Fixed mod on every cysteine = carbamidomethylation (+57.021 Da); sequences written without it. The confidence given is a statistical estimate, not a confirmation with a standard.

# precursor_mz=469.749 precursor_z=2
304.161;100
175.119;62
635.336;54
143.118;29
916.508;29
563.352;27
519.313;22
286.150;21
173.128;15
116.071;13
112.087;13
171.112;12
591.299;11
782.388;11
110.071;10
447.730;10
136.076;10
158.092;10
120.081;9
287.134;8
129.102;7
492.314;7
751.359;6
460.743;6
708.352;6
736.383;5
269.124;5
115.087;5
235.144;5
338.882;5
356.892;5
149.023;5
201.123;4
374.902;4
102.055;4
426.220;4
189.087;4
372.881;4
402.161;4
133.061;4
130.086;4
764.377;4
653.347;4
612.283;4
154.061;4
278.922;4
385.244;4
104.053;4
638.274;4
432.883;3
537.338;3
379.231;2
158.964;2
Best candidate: unassigned

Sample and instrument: The sample was prepared from Rattus norvegicus. The sample: method: nanoLC-MS/MS, data-dependent acquisition, label-free. Digestion: trypsin.